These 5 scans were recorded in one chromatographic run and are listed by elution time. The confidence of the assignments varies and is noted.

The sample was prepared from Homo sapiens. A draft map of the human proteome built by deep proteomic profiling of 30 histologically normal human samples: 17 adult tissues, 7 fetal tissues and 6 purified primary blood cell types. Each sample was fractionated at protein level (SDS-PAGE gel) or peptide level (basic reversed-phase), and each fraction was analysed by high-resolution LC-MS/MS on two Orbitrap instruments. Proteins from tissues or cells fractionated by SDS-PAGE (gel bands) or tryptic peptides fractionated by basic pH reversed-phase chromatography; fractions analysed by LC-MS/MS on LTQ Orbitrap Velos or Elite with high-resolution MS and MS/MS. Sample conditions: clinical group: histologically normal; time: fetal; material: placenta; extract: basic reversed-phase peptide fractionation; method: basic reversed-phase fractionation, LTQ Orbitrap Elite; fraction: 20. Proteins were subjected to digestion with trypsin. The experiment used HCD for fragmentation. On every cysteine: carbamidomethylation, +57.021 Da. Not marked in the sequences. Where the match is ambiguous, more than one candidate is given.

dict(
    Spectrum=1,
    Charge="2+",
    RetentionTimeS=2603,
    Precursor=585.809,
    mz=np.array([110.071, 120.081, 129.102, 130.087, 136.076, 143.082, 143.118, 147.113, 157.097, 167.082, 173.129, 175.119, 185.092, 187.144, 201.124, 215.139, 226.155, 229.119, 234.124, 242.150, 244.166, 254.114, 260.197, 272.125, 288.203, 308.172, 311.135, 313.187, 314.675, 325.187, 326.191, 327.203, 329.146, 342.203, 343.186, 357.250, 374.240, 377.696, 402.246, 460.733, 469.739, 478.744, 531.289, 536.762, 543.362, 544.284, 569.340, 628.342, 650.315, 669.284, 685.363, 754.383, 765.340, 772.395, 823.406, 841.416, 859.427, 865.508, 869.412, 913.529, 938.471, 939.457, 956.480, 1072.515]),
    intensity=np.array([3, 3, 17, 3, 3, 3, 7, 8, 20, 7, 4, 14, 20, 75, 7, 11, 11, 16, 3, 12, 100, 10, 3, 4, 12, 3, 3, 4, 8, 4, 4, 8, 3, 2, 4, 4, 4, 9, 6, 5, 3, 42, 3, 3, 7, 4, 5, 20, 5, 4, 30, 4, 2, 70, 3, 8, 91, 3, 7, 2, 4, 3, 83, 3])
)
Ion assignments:
175.119	y1+ +R
288.203	y2+ +L
402.246	y3+ +N
531.289	y4+ +Q[Deamidated]
628.342	y5+ +P
314.675	y5++
685.363	y6+ +G
343.186	y6++
772.395	y7+ +S
859.427	y8+ +S
956.480	y9+ +P
478.744	y9++
215.139	b2+ +TL
754.383	y7-H2O+
377.696	y7-H2O++
841.416	y8-H2O+
938.471	y9-H2O+
939.457	y9-NH3+
469.739	y9-H2O++
187.144	a2+
157.097	internal PS-CO
167.082	internal PS-H2O
185.092	internal PS
254.114	internal PSS-H2O
272.125	internal PSS
329.146	internal PSSG
Proposed peptide: TLPSSGPQ[Deamidated]NLR, 0.90 or TLPSSGPQN[Deamidated]LR, 0.10
Same sequence; the site is what is uncertain.

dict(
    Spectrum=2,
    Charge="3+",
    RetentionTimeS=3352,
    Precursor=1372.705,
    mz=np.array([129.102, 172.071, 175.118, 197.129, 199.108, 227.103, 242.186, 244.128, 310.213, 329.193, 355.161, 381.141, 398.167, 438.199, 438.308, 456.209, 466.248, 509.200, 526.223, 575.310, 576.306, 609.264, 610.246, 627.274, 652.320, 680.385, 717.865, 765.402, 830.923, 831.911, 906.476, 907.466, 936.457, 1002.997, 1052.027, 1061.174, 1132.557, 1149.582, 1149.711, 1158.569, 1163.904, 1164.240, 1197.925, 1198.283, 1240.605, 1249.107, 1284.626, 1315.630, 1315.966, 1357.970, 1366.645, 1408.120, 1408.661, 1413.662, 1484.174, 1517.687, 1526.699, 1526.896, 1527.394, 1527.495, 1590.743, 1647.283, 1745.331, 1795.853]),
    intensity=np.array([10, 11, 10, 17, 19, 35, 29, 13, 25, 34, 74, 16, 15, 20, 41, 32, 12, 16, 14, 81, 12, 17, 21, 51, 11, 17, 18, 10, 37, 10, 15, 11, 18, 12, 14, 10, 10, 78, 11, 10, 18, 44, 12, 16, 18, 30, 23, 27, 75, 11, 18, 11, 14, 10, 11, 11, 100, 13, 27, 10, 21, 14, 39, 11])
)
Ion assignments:
175.118	y1+ +R
329.193	y3+ +PG
466.248	y4+ +H
680.385	y6+ +TL
906.476	y8+ +PE
575.310	y10++ +SR
717.865	y13++ +GID
830.923	y15++ +PE
172.071	b2+ +GN
398.167	b4+ +PE
526.223	b5+ +Q
627.274	b6+ +T
381.141	b4-NH3+
509.200	b5-NH3+
609.264	b6-H2O+
610.246	b6-NH3+
310.213	internal PVL
355.161	internal PEQ
438.308	internal PVLK
456.209	internal PEQT
Proposed peptide: GNPEQTPVLKPEEEAPAPEVGASKPEGIDSRPETLHPGR, 0.90

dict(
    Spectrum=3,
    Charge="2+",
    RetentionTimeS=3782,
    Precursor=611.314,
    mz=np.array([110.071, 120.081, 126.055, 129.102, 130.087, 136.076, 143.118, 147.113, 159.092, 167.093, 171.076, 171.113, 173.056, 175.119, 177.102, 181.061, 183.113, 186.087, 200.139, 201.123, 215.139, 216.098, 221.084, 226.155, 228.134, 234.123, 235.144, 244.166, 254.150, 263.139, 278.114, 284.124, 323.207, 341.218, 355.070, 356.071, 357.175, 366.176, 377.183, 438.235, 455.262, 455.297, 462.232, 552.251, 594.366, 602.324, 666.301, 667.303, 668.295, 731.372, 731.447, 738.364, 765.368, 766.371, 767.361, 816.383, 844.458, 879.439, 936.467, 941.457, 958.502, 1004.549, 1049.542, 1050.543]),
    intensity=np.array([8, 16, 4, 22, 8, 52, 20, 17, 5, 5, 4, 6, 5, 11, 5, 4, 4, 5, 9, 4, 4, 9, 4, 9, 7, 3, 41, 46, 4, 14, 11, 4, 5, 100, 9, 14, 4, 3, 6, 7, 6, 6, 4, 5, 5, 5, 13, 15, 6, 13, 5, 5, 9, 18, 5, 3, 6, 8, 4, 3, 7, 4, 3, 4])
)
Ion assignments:
147.113	y1+ +K
244.166	y2+ +P
341.218	y3+ +P
455.262	y4+ +N
731.372	y6+ +EF
844.458	y7+ +I
958.502	y8+ +N
263.139	b2+ +VY
377.183	b3+ +N
766.371	b6+ +IEF
129.102	y1-H2O+
130.087	y1-NH3+
226.155	y2-H2O+
323.207	y3-H2O+
438.235	y4-NH3+
235.144	a2+
200.139	internal NI-CO
228.134	internal NI
278.114	internal YN
357.175	internal NIE
120.081	imm. F
136.076	imm. Y
Proposed peptide: VYNIEFNPPK at M+1, 0.80 or VYN[Deamidated]IEFNPPK, 0.05
Either deamidation, or the instrument picked a heavier isotope.

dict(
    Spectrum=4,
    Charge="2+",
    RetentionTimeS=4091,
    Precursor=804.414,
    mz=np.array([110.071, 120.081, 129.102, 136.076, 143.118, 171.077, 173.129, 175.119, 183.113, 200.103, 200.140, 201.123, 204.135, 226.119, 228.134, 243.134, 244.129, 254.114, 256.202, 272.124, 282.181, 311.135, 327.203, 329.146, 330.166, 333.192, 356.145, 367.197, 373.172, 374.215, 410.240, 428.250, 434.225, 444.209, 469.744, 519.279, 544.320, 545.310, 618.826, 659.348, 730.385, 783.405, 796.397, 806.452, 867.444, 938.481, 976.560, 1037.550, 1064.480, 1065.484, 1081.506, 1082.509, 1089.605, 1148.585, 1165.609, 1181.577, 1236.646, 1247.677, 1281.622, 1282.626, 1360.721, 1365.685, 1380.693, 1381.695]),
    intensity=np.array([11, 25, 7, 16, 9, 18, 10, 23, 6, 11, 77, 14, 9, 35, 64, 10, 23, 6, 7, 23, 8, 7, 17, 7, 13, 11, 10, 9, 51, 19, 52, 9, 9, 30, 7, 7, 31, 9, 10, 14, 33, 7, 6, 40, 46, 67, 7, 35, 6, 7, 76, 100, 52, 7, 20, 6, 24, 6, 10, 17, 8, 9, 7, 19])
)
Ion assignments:
175.119	y1+ +R
544.320	y4+ +QQL
659.348	y5+ +D
730.385	y6+ +A
867.444	y7+ +H
434.225	y7++
938.481	y8+ +A
469.744	y8++
1037.550	y9+ +V
519.279	y9++
1165.609	y10+ +Q
1236.646	y11+ +A
618.826	y11++
1365.685	y12+ +E
243.134	b2+ +[Acetyl]-SL
1148.585	y10-NH3+
311.135	internal EAQ-H2O
329.146	internal EAQ
110.071	imm. H
Proposed peptide: [Acetyl]-SLEAQVAHADQQLR, 0.99

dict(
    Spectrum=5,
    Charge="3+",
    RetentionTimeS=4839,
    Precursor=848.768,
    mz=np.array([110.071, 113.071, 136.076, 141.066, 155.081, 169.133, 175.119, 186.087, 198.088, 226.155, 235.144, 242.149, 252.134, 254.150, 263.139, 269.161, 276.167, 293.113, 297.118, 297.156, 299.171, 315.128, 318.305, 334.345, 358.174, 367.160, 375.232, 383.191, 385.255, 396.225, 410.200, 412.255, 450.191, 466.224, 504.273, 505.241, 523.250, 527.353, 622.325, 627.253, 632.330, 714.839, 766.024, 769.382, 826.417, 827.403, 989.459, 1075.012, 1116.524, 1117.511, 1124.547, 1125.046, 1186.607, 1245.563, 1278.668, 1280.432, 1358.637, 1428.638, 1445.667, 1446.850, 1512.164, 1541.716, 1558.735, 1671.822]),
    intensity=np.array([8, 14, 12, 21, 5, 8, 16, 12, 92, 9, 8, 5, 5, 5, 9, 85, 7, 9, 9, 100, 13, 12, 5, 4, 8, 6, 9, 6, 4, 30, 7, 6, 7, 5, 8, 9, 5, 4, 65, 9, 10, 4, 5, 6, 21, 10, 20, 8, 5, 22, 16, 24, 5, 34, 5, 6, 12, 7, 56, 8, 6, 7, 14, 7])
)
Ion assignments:
175.119	y1+ +R
276.167	y2+ +T
375.232	y3+ +V
504.273	y4+ +E
632.330	y5+ +Q
769.382	y6+ +H
826.417	y7+ +G
141.066	b1+ +[Carbamyl]-P
198.088	b2+ +G
297.156	b3+ +V
396.225	b4+ +V
1186.607	b11+
714.839	y12-NH3++
113.071	a1+
269.161	a3+
186.087	internal GQ
235.144	internal VY-CO
242.149	internal QL
263.139	internal VY
293.113	internal YE
297.118	internal EGQ-H2O
299.171	internal GQL
315.128	internal EGQ
412.255	internal GQLI
110.071	imm. H
136.076	imm. Y
Proposed peptide: [Carbamyl]-PGVVYEGQLISIQQYGHQEVTR, 0.99